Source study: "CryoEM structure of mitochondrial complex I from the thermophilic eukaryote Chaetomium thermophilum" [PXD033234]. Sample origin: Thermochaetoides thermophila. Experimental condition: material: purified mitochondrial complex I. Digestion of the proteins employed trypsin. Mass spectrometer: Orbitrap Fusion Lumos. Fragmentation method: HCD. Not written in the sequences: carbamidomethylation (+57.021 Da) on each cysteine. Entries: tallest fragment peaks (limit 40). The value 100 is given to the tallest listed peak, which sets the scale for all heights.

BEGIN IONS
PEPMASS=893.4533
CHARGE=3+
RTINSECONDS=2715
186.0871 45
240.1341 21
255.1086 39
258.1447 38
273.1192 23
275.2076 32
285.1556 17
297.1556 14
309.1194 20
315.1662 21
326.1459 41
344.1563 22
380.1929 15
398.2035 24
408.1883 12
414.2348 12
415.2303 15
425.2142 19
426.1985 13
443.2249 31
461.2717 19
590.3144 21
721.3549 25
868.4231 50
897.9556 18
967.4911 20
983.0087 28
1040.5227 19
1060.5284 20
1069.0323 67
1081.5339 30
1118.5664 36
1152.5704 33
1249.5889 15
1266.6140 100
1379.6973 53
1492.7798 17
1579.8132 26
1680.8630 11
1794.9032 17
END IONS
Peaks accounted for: {"186.0871": "b2", "240.1341": "int SAV-H2O", "255.1086": "b3-H2O", "258.1447": "int SAV", "273.1192": "b3", "275.2076": "y2", "285.1556": "int ANV", "315.1662": "int ADK", "326.1459": "b4-H2O", "344.1563": "b4", "415.2303": "a5", "425.2142": "b5-H2O", "426.1985": "b5-NH3", "443.2249": "b5", "461.2717": "y4", "590.3144": "y5", "721.3549": "y6", "868.4231": "y7", "897.9556": "y17^2", "967.4911": "y8", "983.0087": "y19^2", "1040.5227": "y20^2", "1060.5284": "y21-NH3^2", "1069.0323": "y21^2", "1081.5339": "y9", "1118.5664": "y22^2", "1152.5704": "y10", "1249.5889": "y11-NH3", "1266.6140": "y11", "1379.6973": "y12", "1492.7798": "y13", "1579.8132": "y14", "1680.8630": "y15", "1794.9032": "y17"}
Proposed peptides: {"GQSAVVGN[+0.9840]GLGGTSLINANVFMEADKK": "high"}
Modifications: deamidation on N8
Bonds covered: 21 of 26
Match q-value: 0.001
Neutral mass: 2677.338 Da
Order taken from the database: G1-Q2, G9-L10, A24-D25